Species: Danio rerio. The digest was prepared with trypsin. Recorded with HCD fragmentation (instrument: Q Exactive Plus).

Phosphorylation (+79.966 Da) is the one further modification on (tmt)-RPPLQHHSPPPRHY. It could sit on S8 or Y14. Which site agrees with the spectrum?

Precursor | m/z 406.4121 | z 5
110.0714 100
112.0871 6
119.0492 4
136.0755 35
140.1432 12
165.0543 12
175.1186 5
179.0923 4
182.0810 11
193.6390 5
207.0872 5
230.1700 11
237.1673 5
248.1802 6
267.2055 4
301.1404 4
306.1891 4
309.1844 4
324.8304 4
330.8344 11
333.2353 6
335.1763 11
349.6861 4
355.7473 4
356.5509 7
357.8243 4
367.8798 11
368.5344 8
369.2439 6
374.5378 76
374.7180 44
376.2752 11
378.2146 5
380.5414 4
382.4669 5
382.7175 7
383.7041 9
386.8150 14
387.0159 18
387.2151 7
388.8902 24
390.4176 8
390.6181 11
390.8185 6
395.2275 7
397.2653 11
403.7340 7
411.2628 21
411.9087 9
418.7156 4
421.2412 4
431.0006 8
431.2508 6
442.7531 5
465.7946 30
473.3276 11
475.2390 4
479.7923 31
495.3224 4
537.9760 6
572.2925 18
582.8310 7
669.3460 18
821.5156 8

The modification is placed on S8, which gives (tmt)-RPPLQHHS(ph)PPPRHY. A modification at S8 accounts for y1 at 182.0810, y4 at 572.2925 and y5 at 669.3460, whereas one at Y14 does not.

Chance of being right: 0.99
Annotated peaks:
110.07  imm. H
112.09  imm. R-NH3
136.08  imm. Y
182.08  y1
193.64  b1^2
230.17  tag ion
335.18  y5^2
383.70  y6^2
386.82  p-H3PO4^5
387.02  p-H3PO4^5 M+1
387.22  p-H3PO4^5 M+2
411.26  b5^2
475.24  y3
479.79  b6^2
572.29  y4
582.83  b8-H3PO4^2
669.35  y5
821.52  b5